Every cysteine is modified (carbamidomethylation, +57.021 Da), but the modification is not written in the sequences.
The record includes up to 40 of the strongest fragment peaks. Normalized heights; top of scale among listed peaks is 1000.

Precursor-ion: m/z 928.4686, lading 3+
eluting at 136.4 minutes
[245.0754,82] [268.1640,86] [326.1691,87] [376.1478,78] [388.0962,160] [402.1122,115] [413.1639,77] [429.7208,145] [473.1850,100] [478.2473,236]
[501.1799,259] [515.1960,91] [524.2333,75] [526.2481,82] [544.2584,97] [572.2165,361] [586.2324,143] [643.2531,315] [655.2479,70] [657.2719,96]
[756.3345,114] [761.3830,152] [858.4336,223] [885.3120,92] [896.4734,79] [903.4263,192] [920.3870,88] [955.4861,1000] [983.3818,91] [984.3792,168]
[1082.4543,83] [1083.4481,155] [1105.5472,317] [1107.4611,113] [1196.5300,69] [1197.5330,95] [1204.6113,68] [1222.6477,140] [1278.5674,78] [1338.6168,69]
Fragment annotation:
ion	m/z
y9	955.4861
y9(2+)	478.2473
y8	858.4336
y7	761.3830
y8(2+)	429.7208
y12	1222.6477
b5	544.2584
internal-PAV	268.1640
b5-H2O	526.2481
b4-H2O	413.1639
ID: ETEALLQSMGITSEAPAVPPPMSPTTK
Certainty: possible, 60%
Could also be: another sequence or form, possible, 40%

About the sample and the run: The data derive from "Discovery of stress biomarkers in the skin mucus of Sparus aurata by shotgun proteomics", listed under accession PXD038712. Organism of origin: Sparus aurata. The enzyme used for digestion was trypsin. The data come from Q Exactive.